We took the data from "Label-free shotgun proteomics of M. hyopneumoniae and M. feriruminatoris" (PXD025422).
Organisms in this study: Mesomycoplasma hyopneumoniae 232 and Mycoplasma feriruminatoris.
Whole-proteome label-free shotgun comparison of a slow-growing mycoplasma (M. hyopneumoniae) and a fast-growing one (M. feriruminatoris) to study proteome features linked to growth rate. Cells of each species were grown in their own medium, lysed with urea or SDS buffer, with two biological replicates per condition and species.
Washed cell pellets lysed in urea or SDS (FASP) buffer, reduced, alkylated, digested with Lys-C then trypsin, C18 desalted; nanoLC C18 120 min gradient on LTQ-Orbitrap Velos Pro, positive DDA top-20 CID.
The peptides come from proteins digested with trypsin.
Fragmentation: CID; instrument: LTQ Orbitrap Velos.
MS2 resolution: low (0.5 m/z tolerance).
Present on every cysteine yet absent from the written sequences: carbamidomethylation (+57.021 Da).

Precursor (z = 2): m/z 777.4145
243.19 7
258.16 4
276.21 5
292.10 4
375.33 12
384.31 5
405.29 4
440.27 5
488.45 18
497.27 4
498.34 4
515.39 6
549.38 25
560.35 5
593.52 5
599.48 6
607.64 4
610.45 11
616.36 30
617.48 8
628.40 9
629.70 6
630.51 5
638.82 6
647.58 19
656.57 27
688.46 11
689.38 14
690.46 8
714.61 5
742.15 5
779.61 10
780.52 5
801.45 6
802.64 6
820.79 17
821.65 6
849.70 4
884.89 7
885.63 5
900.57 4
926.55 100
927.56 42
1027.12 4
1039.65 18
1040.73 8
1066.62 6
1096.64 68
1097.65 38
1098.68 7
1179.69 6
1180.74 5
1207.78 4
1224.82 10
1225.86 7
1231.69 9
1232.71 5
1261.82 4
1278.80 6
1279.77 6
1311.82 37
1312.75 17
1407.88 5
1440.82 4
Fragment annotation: b2 at 243.19, y2-H2O at 258.16, y2 at 276.21, y3 at 375.33, b4-H2O at 440.27, y4 at 488.45, b5-H2O at 497.27, b5-NH3 at 498.34, b5 at 515.39, y5-NH3 at 599.48, b6-H2O at 610.45, y5 at 616.36, y5 iso1 at 617.48, b6 at 628.40, y11-H2O^2 at 647.58, y11^2 at 656.57, y6 at 779.61, y6 iso1 at 780.52, y7 at 926.55, y7 iso1 at 927.56, y8 at 1039.65, y8 iso1 at 1040.73, b9 at 1066.62, y9 at 1096.64, y9 iso1 at 1097.65, b10 at 1179.69, b10 iso1 at 1180.74, y10-NH3 at 1207.78, y10 at 1224.82, y10 iso1 at 1225.86, b11-NH3 at 1261.82, b11 at 1278.80, y11 at 1311.82, y11 iso1 at 1312.75, b12 at 1407.88, y12 at 1440.82
Call: IESQGLFYQLVEK (confident, 99%)
PTMs: none; Chemical formula: C72H112N16O22; Calculated monoisotopic mass: 1552.8137 Da; Mass error: +0.5 ppm; Share of listed intensity explained: 75%; Taxon: Mesomycoplasma hyopneumoniae; Neutral mass: 1552.814 Da; Residues whose order the peaks leave open: none